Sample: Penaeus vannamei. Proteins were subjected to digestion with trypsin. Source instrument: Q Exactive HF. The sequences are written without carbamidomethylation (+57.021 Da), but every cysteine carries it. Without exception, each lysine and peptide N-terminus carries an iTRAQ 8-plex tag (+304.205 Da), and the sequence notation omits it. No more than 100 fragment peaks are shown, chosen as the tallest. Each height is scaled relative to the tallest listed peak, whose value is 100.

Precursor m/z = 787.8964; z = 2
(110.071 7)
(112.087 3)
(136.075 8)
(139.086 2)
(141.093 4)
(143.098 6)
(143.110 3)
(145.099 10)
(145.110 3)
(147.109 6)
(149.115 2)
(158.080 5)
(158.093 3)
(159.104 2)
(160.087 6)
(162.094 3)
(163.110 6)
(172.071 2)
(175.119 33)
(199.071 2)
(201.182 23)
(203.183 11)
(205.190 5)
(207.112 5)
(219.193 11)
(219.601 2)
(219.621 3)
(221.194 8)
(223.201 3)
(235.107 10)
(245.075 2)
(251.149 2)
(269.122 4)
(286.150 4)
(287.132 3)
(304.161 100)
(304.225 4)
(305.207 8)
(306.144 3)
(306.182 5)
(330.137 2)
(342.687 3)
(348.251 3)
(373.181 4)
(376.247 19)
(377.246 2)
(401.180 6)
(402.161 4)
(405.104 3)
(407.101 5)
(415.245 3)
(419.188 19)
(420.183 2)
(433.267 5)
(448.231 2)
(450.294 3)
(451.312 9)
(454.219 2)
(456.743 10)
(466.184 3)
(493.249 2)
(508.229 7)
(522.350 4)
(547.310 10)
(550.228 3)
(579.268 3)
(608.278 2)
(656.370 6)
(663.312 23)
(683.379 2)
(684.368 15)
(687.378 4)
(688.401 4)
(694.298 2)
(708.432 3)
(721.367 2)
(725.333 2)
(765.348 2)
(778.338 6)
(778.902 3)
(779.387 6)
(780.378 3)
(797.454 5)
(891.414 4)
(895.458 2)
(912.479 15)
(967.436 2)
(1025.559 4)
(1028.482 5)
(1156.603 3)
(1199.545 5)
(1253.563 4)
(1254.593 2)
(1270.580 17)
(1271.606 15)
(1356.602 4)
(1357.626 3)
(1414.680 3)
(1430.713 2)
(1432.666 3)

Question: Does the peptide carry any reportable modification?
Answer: Yes, modified as follows: deamidation on N9.

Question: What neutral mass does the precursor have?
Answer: 1573.778 Da [(m/z − 1.00728) × 2].

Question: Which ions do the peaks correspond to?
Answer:
- imm(H), 110.071
- imm(R-NH3), 112.087
- y1-NH3, 158.093
- internal GN, 172.071
- y1, 175.119
- internal N(deam)E, 245.075
- internal HI, 251.149
- y2-H2O, 286.150
- y2-NH3, 287.132
- y2, 304.161
- a1, 348.251
- b1, 376.247
- y3-H2O, 401.180
- y3-NH3, 402.161
- y3, 419.188
- b2, 433.267
- b6-NH3^2+, 448.231
- b6^2+, 456.743
- b3, 547.310
- y4, 550.228
- y5, 663.312
- b4, 684.368
- y6, 778.338
- parent-H2O^2+, 778.902
- parent-NH3^2+, 779.387
- b5, 797.454
- y7, 891.414
- b6-NH3, 895.458
- b6, 912.479
- b7, 1025.559
- y8, 1028.482
- b8, 1156.603
- y10, 1199.545
- b9-NH3, 1254.593

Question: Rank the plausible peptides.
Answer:
1. AGNHIDIMN(deam)ER	99%